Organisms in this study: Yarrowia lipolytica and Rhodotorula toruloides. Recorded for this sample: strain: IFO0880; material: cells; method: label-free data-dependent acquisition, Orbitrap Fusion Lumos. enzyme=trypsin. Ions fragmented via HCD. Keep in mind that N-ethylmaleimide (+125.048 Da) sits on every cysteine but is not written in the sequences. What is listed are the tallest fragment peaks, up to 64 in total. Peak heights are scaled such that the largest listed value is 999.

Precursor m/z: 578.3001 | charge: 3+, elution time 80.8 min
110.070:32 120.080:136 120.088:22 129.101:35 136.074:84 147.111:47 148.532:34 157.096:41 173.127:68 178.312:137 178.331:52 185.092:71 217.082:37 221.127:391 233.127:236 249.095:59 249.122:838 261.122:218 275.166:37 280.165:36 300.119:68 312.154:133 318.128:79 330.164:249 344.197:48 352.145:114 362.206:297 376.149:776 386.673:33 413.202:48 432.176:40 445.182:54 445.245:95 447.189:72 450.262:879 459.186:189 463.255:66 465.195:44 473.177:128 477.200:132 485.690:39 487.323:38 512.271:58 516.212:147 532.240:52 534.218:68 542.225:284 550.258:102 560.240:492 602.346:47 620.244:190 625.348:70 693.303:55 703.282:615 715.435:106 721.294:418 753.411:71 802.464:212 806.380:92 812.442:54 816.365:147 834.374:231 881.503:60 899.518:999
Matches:
#1 HGDYFTIPSLDVLQK (very high, 99%)
Mass error: -2.7 ppm; Backbone bonds with an ion: 10 of 14; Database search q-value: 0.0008; Observed mass: 1731.878 Da
Matched peaks:
m/z 110.070: imm. H
m/z 120.080: imm. F
m/z 129.101: y1-H2O
m/z 136.074: imm. Y
m/z 147.111: y1
m/z 157.096: internal PS-CO
m/z 185.092: internal PS
m/z 221.127: internal FT-CO
m/z 249.122: internal FT
m/z 275.166: y2
m/z 344.197: internal FTI-H2O
m/z 352.145: b6-H2O(2+)
m/z 362.206: internal FTI
m/z 413.202: internal PSLD
m/z 445.182: a4
m/z 450.262: y8(2+)
m/z 473.177: b4
m/z 487.323: y4
m/z 512.271: internal PSLDV
m/z 602.346: y5
m/z 620.244: b5
m/z 703.282: b6-H2O
m/z 715.435: y6
m/z 721.294: b6
m/z 802.464: y7
m/z 806.380: a7
m/z 816.365: b7-H2O
m/z 834.374: b7
m/z 881.503: y8-H2O
m/z 899.518: y8